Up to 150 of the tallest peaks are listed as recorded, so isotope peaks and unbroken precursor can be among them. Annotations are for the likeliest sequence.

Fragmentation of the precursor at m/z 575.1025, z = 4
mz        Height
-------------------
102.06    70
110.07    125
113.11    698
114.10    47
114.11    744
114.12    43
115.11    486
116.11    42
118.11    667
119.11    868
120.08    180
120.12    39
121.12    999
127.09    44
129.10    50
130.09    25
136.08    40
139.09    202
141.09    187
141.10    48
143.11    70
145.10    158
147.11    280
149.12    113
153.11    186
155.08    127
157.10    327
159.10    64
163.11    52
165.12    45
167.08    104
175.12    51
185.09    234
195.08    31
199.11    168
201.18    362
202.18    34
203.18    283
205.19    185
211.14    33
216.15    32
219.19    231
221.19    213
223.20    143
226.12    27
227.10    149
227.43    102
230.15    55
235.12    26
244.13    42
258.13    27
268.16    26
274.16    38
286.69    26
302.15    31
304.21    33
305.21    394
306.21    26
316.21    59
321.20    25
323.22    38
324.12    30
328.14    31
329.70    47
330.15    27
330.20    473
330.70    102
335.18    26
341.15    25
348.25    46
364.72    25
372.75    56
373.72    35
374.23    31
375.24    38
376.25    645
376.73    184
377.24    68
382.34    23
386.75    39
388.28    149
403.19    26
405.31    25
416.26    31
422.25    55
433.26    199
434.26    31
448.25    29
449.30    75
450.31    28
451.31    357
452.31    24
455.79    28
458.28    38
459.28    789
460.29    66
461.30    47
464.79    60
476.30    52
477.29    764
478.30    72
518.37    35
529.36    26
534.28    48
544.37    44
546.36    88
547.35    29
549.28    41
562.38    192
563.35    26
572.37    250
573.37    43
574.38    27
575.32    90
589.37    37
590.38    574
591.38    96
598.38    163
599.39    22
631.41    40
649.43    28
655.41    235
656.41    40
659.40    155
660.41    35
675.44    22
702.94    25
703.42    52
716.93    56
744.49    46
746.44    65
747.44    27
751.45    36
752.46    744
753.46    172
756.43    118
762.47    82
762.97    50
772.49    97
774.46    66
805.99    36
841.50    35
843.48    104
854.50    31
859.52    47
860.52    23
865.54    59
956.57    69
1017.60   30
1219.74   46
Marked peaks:
102.06: imm(E)
113.11: reporter ion
114.11: reporter ion
114.12: reporter ion
115.11: reporter ion
116.11: reporter ion
118.11: reporter ion
119.11: reporter ion
120.12: reporter ion
121.12: reporter ion
127.09: internal PG-CO
155.08: internal PG
157.10: internal PS-CO
167.08: internal PS-H2O
185.09: internal PS
199.11: internal PE-CO
211.14: internal LP
227.10: internal PE
268.16: internal LPG
305.21: intact tag
306.21: intact tag M+1
348.25: a1
376.25: b1
376.73: y4++
449.30: a2
451.31: y1
459.28: b2-H2O
460.29: b2-H2O M+1
476.30: y7+++
477.29: b2
478.30: b2 M+1
562.38: a3
572.37: b3-H2O
573.37: b3-H2O M+1
590.38: b3
591.38: b3 M+1
598.38: y2
599.39: y2 M+1
649.43: y6++
655.41: y3
656.41: y3 M+1
659.40: internal PEK(itraq8)
716.93: b8++
752.46: y4
753.46: y4 M+1
762.47: y8++
762.97: y8++ M+1
772.49: internal PEK(itraq8)L
774.46: b5
805.99: y9++
841.50: b11-H2O++
843.48: internal PSPEK(itraq8)
854.50: y10++
865.54: y5
956.57: internal PSPEK(itraq8)L
Putative peptide: (itraq8)-ATLPSPEK(itraq8)LPGFK(itraq8), 0.99
Mods: an iTRAQ 8-plex tag on the N-terminus, an iTRAQ 8-plex tag on K8 and an iTRAQ 8-plex tag on K13
Chemical formula: C86[13C]21H177N24[15N]3O27
Share of listed intensity explained: 65%
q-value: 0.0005
Species: Capra hircus
Observed mass: 2296.381 Da

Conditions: The sample comes from Capra hircus. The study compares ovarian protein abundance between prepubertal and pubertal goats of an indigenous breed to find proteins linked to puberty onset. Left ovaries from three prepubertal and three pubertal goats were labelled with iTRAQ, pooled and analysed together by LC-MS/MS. Experimental condition: strain: Anhui white goat; material: ovary; itraq mix: prepubertal and pubertal ovaries. The peptides come from proteins digested with trypsin. Source instrument: Q Exactive HF.